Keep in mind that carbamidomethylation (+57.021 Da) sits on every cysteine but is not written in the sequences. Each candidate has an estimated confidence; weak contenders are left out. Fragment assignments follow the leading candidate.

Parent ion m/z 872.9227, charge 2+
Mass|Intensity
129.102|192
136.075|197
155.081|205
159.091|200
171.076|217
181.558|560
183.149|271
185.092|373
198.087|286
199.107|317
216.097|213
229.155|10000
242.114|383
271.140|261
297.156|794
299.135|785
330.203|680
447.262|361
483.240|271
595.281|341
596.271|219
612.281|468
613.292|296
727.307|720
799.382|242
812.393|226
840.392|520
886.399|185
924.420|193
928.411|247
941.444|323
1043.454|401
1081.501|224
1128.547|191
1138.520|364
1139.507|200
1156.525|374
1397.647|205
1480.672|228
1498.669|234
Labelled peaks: {"229.155": "y2 +PL", "330.203": "y3 +T", "216.097": "b3 +GGT", "613.292": "b7", "799.382": "b8 +W", "928.411": "b9 +E", "1043.454": "b10 +D", "1156.525": "b11 +I", "198.087": "b3-H2O", "299.135": "b4-H2O", "595.281": "b7-H2O", "596.271": "b7-NH3", "1138.520": "b11-H2O", "1139.507": "b11-NH3", "1397.647": "b14-H2O", "1498.669": "b15-H2O", "199.107": "internal TP", "297.156": "internal PAQ", "612.281": "internal PAQWE", "727.307": "internal PAQWED", "159.091": "W immonium"}
Best hit: GGTTPAQWEDITGTTPL
Probability correct: 0.99
Calculated monoisotopic mass: 1743.8315 Da
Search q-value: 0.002
Protein match: Ankyrin-2 (ANK2, Q01484)
Protein's organism: Homo sapiens
Observed mass: 1743.831 Da
Order not fixed by the main ion series: G1-T3, T4-Q7, T12-T14, P16-L17

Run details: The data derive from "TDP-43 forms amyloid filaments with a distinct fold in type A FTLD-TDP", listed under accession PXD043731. Sample from Homo sapiens. Proteins were cut into peptides with chymotrypsin. Instrument = Orbitrap Eclipse; fragmentation = HCD.